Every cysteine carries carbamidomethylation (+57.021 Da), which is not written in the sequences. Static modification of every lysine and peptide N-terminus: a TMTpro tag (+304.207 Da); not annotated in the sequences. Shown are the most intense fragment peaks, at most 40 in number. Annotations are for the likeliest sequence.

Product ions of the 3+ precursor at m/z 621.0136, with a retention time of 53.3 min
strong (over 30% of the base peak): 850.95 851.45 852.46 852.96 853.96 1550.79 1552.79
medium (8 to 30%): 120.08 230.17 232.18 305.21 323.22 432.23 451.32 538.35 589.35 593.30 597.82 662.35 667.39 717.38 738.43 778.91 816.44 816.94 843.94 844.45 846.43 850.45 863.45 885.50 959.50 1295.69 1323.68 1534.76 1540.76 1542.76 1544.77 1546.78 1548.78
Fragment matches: 451.32 -> y1+ +K, 538.35 -> y2+ +S, 667.39 -> y3+ +Q[Deamidated], 738.43 -> y4+ +A, 885.50 -> y5+ +F, 863.45 -> b5+, 432.23 -> b5++, 597.82 -> b8++ +IFA, 1323.68 -> b9+ +Q[Deamidated], 662.35 -> b9++, 717.38 -> b4-NH3+, 846.43 -> b5-NH3+, 959.50 -> b6-NH3+, 1295.69 -> a9+, 120.08 -> imm. F, 305.21 -> cleaved tag
Interpretation: ASRDEIFAQ[Deamidated]SK
Confidence in the match: 99%
Competing matches: none
Modified residues: deamidation on Q9
Chemical formula: C69[13C]14H135N17[15N]4O26
Mass error: -2.6 ppm
Intensity explained: 31%
Backbone bonds with an ion: 6 of 10
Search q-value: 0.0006
From protein: Myosin-10 (MYH10, P35580)
Residues: 1666-1676
Protein's organism: Homo sapiens
Observed mass: 1860.019 Da
Order not shown by the fragments: A1-E5

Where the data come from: Sample species: Homo sapiens. Digest: trypsin. Instrument: Orbitrap Exploris 480; fragmentation: HCD.